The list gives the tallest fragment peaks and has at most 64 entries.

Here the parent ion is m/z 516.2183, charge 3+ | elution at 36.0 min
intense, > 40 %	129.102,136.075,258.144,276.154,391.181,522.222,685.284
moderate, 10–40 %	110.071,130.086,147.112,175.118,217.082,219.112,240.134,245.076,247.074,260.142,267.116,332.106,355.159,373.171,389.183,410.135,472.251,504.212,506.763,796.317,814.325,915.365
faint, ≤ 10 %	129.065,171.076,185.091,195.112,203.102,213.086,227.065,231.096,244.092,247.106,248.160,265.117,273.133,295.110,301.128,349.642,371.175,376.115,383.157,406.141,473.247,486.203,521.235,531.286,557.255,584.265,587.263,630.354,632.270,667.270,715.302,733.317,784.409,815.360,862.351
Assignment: MKEDQTEYMDEK
How sure: 99%
PTMs: none | Formula: C63H99N15O26S2 | Calculated mass: 1545.6327 Da | Precursor mass error: +0.2 ppm | Matched intensity: 74% | Bond coverage: 10 of 11 | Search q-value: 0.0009 | Protein: HSP90A (MEDL_57432, A0A8S3UNI6) | Species: Mytilus edulis | Specificity: one end was not made by the enzyme | Order taken from the database: M1-K2
Peak identities:
- y_1 +K, 147.112
- y_2 +E, 276.154
- y_3 +D, 391.181
- y_4 +M, 522.222
- y_5 +Y, 685.284
- y_6 +E, 814.325
- y_7 +T, 915.365
- b_2 +MK, 260.142
- b_3 +E, 389.183
- b_4 +D, 504.212
- b_5 +Q, 632.270
- b_6 +T, 733.317
- b_7 +E, 862.351
- y_1-H2O, 129.102
- y_1-NH3, 130.086
- y_2-H2O, 258.144
- y_3-H2O, 373.171
- y_5-H2O, 667.270
- y_6-H2O, 796.317
- b_3-H2O, 371.175
- b_4-H2O, 486.203
- b_4-NH3 2+, 244.092
- b_6-H2O, 715.302
- int TE-CO, 203.102
- int TE-H2O, 213.086
- int ED-CO, 217.082
- int ED-H2O, 227.065
- int TE, 231.096
- int ED, 245.076
- int MD, 247.074
- int YM-CO, 267.116
- int YM, 295.110
- int MDE, 376.115
- int YMD, 410.135
- immonium Y, 136.075

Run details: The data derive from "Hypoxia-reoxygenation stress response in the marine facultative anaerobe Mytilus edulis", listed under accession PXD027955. Species sampled: Mytilus edulis. The study tests how isolated mitochondria of the blue mussel respond to acute hypoxia-reoxygenation stress (10 min anoxia then 15 min reoxygenation) compared with normoxic controls. Enriched mitochondrial phosphoproteins were analysed by label-free LC-MS/MS in five biological replicates per condition. Recorded for this sample: material: digestive gland mitochondria; extract: phosphoprotein enrichment; treatment: hypoxia-reoxygenation (10 min anoxia, 15 min reoxygenation). Proteins were digested with trypsin. Data were collected on Q Exactive.